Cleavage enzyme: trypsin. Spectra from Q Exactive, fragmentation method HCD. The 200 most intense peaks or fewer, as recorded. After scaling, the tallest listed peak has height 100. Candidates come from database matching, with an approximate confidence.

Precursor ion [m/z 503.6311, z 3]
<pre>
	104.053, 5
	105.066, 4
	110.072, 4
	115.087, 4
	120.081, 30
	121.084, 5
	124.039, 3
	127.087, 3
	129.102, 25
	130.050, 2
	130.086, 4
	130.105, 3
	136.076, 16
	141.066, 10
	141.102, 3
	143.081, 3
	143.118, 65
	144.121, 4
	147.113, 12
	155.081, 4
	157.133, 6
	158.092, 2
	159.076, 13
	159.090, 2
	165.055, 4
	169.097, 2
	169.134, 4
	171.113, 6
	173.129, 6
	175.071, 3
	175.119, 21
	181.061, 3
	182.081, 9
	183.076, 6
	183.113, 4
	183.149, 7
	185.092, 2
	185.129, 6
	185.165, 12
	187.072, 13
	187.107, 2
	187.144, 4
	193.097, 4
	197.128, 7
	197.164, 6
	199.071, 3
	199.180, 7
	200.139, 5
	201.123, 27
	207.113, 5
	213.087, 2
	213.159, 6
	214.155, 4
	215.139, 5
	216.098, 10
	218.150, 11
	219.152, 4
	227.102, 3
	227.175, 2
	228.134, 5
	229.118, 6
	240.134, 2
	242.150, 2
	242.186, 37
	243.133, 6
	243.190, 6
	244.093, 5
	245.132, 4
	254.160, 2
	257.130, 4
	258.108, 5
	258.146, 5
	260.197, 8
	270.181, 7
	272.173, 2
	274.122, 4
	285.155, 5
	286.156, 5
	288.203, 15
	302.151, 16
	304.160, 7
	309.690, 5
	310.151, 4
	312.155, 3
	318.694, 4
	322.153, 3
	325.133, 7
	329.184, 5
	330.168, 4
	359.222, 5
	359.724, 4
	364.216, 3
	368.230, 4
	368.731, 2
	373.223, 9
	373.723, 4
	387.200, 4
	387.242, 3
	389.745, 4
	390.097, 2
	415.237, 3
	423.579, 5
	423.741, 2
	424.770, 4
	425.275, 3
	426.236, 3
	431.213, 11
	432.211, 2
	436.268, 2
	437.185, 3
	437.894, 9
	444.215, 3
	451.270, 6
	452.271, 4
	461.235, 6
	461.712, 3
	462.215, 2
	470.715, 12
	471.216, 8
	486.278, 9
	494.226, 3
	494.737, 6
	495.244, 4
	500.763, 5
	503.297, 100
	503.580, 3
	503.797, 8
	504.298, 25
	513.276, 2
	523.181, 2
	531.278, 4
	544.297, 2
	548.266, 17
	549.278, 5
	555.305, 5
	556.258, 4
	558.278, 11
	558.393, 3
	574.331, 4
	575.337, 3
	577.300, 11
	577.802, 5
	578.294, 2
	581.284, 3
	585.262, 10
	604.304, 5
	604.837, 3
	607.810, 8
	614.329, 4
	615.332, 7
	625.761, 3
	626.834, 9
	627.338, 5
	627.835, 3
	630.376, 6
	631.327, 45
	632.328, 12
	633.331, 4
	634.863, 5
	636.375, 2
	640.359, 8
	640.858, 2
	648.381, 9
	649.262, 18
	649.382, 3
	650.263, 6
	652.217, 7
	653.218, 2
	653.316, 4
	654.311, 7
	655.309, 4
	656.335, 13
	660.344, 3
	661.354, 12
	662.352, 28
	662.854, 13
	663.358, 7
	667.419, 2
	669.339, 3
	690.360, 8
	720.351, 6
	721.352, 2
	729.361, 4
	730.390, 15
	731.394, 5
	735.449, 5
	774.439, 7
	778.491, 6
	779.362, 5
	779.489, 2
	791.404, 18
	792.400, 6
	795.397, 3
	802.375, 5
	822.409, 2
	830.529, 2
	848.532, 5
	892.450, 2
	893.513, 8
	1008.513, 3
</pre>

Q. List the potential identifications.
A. KLGHVTVLLSGADAK - confident

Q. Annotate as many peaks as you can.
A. b(2)+ = 242.186; y(2)-NH3+ = 201.123; y(1)-H2O+ = 129.102; y(6)+ = 548.266; y(7)+ = 661.354; y(1)+ = 147.113; y(2)+ = 218.150; y(8)+ = 774.439; b(2)+ isotope = 243.190; y(5)+ = 461.235; b(7)+ = 735.449; b(6)-H2O++ = 309.690; b(7)-H2O++ = 359.222; y(2)-H2O+ = 200.139; b(8)+ = 848.532; b(7)-H2O++ isotope = 359.724; y(1)-NH3+ = 130.086; imm(H) = 110.072; b(7)++ = 368.230; b(6)++ = 318.694; b(8)++ = 424.770; y(2)+ isotope = 219.152; b(8)++ isotope = 425.275; b(3)-H2O++ = 141.102; y(1)-H2O+ isotope = 130.105; b(8)-H2O+ = 830.529; b(7)++ isotope = 368.731; b(4)+ = 436.268

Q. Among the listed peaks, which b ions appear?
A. b2, b4, b6, b7 and b8.